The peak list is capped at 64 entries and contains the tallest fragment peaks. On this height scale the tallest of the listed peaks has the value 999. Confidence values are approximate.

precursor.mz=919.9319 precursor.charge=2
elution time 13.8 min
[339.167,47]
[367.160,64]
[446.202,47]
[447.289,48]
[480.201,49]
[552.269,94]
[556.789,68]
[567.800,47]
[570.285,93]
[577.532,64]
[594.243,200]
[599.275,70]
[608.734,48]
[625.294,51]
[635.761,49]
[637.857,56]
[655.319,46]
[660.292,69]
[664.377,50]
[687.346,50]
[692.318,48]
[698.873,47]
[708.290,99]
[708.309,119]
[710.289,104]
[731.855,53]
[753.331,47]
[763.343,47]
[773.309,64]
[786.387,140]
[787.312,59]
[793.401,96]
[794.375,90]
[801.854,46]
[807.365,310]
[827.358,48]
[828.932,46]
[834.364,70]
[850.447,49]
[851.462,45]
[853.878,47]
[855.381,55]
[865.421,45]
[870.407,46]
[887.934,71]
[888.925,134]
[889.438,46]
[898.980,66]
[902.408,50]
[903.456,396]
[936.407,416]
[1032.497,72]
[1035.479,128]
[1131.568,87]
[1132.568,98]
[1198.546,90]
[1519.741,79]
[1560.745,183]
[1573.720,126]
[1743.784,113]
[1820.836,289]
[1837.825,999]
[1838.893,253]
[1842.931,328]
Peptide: QGPTSVAYVEVNNNSM[+15.9949]L
P(correct): 0.90
Modifications: oxidation on M16 | Monoisotopic mass: 1837.8516 Da | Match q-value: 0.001 | Precursor neutral mass: 1837.849 Da | Peptide ends: one end was not made by the enzyme | Residues whose order the peaks leave open: Q1-V6, N12-S15, M16-L17
Fragment matches: b4-NH3 at 367.160, b6-H2O at 552.269, b6 at 570.285, y6 at 708.290, b8-H2O at 786.387, y7 at 807.365, p-CH4SO++ at 887.934, b9 at 903.456, y8 at 936.407, b10 at 1032.497, y9 at 1035.479, b11 at 1131.568, b11 M+1 at 1132.568, y10 at 1198.546, b15 at 1560.745

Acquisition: The peptides come from proteins digested with trypsin. Acquisition: CID on timsTOF Pro.